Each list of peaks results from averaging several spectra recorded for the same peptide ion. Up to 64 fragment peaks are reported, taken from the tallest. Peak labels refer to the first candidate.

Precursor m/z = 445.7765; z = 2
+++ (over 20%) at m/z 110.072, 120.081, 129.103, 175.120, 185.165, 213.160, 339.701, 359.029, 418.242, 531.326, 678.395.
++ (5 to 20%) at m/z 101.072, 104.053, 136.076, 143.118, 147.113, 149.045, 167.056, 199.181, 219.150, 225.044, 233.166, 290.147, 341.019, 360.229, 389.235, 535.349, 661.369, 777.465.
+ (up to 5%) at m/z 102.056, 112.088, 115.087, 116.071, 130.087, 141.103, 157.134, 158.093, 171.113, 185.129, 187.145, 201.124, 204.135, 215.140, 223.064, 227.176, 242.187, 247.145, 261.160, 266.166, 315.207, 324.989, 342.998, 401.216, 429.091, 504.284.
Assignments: y5 at 678.395, a2 at 185.165, y5^2 at 339.701, y1 at 175.120, imm(F) at 120.081, y4 at 531.326, b2 at 213.160, y3 at 418.242, y6^2 at 389.235, internal FL-CO at 233.166, y6 at 777.465, internal VF-CO at 219.150, y2 at 290.147, y5-NH3 at 661.369, b3 at 360.229, y4^2 at 266.166, internal VF at 247.145, internal FL at 261.160, imm(R-NH3) at 112.088, y1-NH3 at 158.093, y3-NH3 at 401.216, internal FLKD at 504.284, internal LK at 242.187
Candidates, best first:
1. LVFLKDR 0.99
Modified residues: none; Molecular formula: C42H71N11O10; Calculated monoisotopic mass: 889.5385 Da; Share of listed intensity explained: 66%; From protein: Outer membrane protein assembly factor BamD (bamD, P0AC02); Location: 167-173

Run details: Organism(s): Escherichia coli. Acquired with HCD fragmentation.